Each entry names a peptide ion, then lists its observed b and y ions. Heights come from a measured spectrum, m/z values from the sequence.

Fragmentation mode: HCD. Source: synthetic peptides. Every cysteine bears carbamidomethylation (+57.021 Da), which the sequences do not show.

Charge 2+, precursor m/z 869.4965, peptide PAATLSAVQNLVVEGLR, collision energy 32
169.097 38 b2
175.119 12 y1
240.134 47 b3
288.203 2 y2
341.182 40 b4
345.224 23 y3
454.266 16 b5
474.267 11 y4
541.298 10 b6
573.336 22 y5
612.335 9 b7
672.404 17 y6
711.404 7 b8
785.488 13 y7
839.462 3 b9
899.531 28 y8
953.505 2 b10
1027.589 61 y9
1126.658 47 y10
1197.695 48 y11
1284.727 100 y12
1397.811 32 y13
1498.859 20 y14
1569.896 11 y15

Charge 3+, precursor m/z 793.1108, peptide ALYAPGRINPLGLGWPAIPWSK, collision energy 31
147.113 7 y1
185.128 20 b2
234.145 7 y2
348.192 35 b3
399.729 20 y7 2+
419.229 12 b4
420.224 5 y3
478.769 7 b9 2+
492.769 5 y8 2+
517.277 100 y4
527.296 6 b10 2+
573.303 4 b6
612.348 11 b12 2+
630.361 7 y5
668.890 4 b13 2+
697.401 4 b14 2+
701.398 7 y6
790.441 4 b15 2+
798.451 67 y7
931.525 4 y17 2+
956.531 17 b9
980.052 23 y18 2+
984.530 11 y8
1015.570 8 y19 2+
1041.552 15 y9
1097.102 12 y20 2+
1166.668 4 b11
1211.657 10 y11
1223.690 9 b12
1393.795 12 b14
1579.874 4 b15

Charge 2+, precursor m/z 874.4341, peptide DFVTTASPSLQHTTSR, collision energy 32
175.119 33 y1
263.103 100 b2
362.171 40 b3
513.770 26 y9 2+
643.328 16 y12 2+
929.480 15 y8
1026.533 96 y9
1113.565 80 y10
1184.602 43 y11
1285.650 35 y12
1386.697 61 y13

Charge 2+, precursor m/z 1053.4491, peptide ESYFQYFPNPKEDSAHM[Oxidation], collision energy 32
166.053 7 y1
217.082 12 b2
303.112 33 y2
374.149 3 y3
380.145 44 b3
461.181 13 y4
527.214 21 b4
571.251 4 y10 2+
576.208 11 y5
644.785 10 y11 2+
655.272 14 b5
705.251 12 y6
726.317 3 y12 2+
790.346 11 y13 2+
818.336 21 b6
833.346 4 y7
863.880 3 y14 2+
930.399 50 y8
965.404 7 b7
970.926 3 b16 2+
1044.442 16 y9
1141.494 100 y10
1288.563 34 y11
1451.626 8 y12

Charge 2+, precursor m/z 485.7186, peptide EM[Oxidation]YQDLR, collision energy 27
175.119 13 y1
277.085 10 b2
288.203 58 y2
347.680 11 y5 2+
403.230 40 y3
421.197 4 y6 2+
440.149 1 b3
531.289 37 y4
694.352 100 y5
841.387 1 y6

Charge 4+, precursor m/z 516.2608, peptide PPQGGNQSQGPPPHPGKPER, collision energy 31
175.119 6 y1
195.113 4 b2
323.171 5 b3
338.854 1 y9 3+
342.195 16 y6 2+
371.205 9 y10 3+
380.193 4 b4
390.212 1 y11 3+
401.214 8 y3
410.725 8 y7 2+
437.214 6 b5
459.251 9 y8 2+
507.778 58 y9 2+
529.309 1 y4
551.257 23 b6
556.304 54 y10 2+
584.815 100 y11 2+
586.331 6 y5
648.844 15 y12 2+
679.316 27 b7
683.383 34 y6
692.360 14 y13 2+
766.348 9 b8
767.363 3 b16 2+
820.442 3 y7
894.406 2 b9
917.495 21 y8
951.428 1 b10
1014.548 19 y9
1111.601 1 y10
1168.622 1 y11

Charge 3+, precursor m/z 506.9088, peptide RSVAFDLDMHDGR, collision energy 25
175.119 14 y1
232.140 29 y2
242.617 27 y4 2+
308.137 69 y5 2+
338.674 4 b6 2+
343.209 9 b3
347.167 28 y3
365.650 22 y6 2+
414.246 20 b4
422.193 51 y7 2+
479.706 8 y8 2+
484.226 57 y4
561.314 18 b5
586.779 10 b10 2+
588.759 4 y10 2+
615.267 33 y5
644.293 38 b11 2+
676.341 100 b6
681.809 3 y12 2+
730.294 40 y6
789.425 10 b7
843.378 7 y7
904.452 63 b8
958.405 3 y8
1035.493 17 b9

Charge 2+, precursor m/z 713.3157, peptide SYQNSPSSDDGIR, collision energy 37
175.119 17 y1
251.103 17 b2
288.203 1 y2
345.224 78 y3
379.161 8 b3
423.701 11 y8 2+
460.251 33 y4
467.217 1 y9 2+
493.204 3 b4
575.278 7 y5
580.236 3 b5
662.310 14 y6
749.342 20 y7
846.395 100 y8
933.427 35 y9
1047.470 36 y10
1175.529 5 y11

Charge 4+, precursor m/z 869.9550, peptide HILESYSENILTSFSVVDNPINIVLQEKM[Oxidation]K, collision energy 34
147.113 7 y1
251.150 31 b2
294.148 19 y2
364.234 8 b3
415.706 7 b7 2+
422.243 13 y3
493.277 18 b4
537.249 15 b9 2+
551.286 17 y4
580.309 17 b5
593.791 39 b10 2+
650.333 6 b11 2+
664.884 18 y11 2+
679.344 18 y5
721.905 16 y12 2+
743.372 31 b6
744.372 14 b13 2+
792.428 29 y6
828.953 17 y14 2+
830.404 23 b7
891.497 32 y7
922.003 28 y16 2+
959.447 33 b8
1004.581 13 y8
1039.054 10 y18 2+
1073.490 100 b9
1089.577 14 y19 2+
1118.624 25 y9
1146.119 6 y20 2+
1186.574 47 b10
1299.658 10 b11
1328.761 34 y11
1442.804 7 y12
1557.830 15 y13